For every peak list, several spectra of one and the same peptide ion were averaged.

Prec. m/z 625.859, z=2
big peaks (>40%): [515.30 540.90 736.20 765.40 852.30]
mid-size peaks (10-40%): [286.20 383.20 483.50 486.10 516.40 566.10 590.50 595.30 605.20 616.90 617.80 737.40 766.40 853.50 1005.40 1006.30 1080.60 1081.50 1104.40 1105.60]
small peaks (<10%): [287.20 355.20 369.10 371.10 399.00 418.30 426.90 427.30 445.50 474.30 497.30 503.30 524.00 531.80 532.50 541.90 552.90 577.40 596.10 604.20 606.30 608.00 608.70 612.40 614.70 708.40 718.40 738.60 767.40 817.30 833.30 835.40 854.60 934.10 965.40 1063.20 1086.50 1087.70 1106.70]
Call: AVDLSHIPTAVK, probability 0.99
Elemental formula: C56H95N15O17
Calculated monoisotopic mass: 1249.7030 Da
Intensity explained: 74%
Source protein: Malate dehydrogenase (mdh, P61889)
Residues: 43-54
Order not shown by the fragments: H6-I7, T9-A10
Annotation:
| m/z | ion |
|---|---|
| 286.20 | b3 |
| 371.10 | a4 |
| 383.20 | y7(2+) |
| 399.00 | b4 |
| 483.50 | y9(2+) |
| 486.10 | b5 |
| 497.30 | y5-H2O |
| 515.30 | y5 |
| 516.40 | y5 isotope |
| 540.90 | y10(2+) |
| 590.50 | y11(2+) |
| 605.20 | b6-H2O |
| 606.30 | b6-H2O isotope |
| 616.90 | precursor-H2O(2+) |
| 718.40 | b7-H2O |
| 736.20 | b7 |
| 765.40 | y7 |
| 766.40 | y7 isotope |
| 833.30 | b8 |
| 835.40 | y8-NH3 |
| 852.30 | y8 |
| 965.40 | y9 |
| 1005.40 | b10 |
| 1006.30 | b10 isotope |
| 1080.60 | y10 |
| 1081.50 | y10 isotope |
| 1086.50 | b11-H2O |
| 1104.40 | b11 |
| 1105.60 | b11 isotope |

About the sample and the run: Sample source (organism): Escherichia coli. For these spectra the fragmentation method was CID. Low-resolution MS/MS; allow 0.5 m/z on fragment masses.